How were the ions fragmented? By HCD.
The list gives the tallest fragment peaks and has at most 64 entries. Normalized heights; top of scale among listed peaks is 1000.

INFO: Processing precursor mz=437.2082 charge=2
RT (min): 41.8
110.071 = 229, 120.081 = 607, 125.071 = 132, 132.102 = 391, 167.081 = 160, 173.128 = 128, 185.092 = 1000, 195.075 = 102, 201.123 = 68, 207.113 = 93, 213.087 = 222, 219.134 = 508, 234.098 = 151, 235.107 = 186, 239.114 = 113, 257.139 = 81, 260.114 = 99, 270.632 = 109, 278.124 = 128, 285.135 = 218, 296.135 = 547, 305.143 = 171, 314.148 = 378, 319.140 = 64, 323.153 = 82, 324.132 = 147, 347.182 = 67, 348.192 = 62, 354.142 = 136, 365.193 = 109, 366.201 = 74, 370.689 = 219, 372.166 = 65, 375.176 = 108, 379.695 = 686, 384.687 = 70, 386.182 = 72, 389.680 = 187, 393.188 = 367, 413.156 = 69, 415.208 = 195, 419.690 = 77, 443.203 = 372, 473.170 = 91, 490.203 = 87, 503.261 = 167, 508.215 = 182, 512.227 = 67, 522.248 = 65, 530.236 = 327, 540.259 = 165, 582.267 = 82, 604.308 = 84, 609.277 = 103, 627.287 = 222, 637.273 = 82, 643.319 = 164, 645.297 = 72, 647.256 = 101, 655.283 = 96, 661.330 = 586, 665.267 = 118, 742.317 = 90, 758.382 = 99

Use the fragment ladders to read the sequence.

For the precursor at m/z 437.2082 in charge state 2+, the neutral mass is 872.402 Da.

From the C-terminus, the y series, with water plus one proton (19.018) as its origin:
y1 132.102: +113.084 = L/I
y2 219.134: +87.032 = S
y3 366.201: +147.067 = F
y4 503.261: +137.060 = H
y5 604.308: +101.047 = T
y6 661.330: +57.022 = G
y7 758.382: +97.052 = P
Intact peptide (MH+) less the final y ion: 115.03 = D

The b-ion series, read from the N-terminus, with a start of 1.007 (one proton):
b2 213.087: +212.080 = a gap, perhaps D + P
b 508.215: +295.128 = an unassigned stretch
b 655.283: +147.068 = F
b 742.317: +87.034 = S
Between the last b ion and the whole peptide (MH+ - H2O): 113.08 = L/I

We match the spectrum to DPGTHFSL, calculated mass 872.403 Da. Note that the steps do not separate L from I.

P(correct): 99%
Ions assigned: 110.07 is imm. H, 120.08 is imm. F, 132.10 is y1, 185.09 is a2, 195.08 is b2-H2O, 201.12 is y2-H2O, 207.11 is internal FS-CO, 213.09 is b2, 219.13 is y2, 235.11 is internal FS, 239.11 is internal TH, 257.14 is internal HF-CO, 278.12 is internal GTH-H2O, 285.14 is internal HF, 296.14 is internal GTH, 319.14 is b6-H2O 2+, 348.19 is y3-H2O, 366.20 is y3, 370.69 is y7-H2O 2+, 372.17 is internal HFS, 379.70 is y7 2+, 386.18 is internal THF, 393.19 is internal PGTH, 443.20 is internal GTHF, 490.20 is b5-H2O, 503.26 is y4, 508.22 is b5, 540.26 is internal PGTHF, 604.31 is y5, 627.29 is a6, 637.27 is b6-H2O, 643.32 is y6-H2O, 655.28 is b6, 661.33 is y6, 742.32 is b7, 758.38 is y7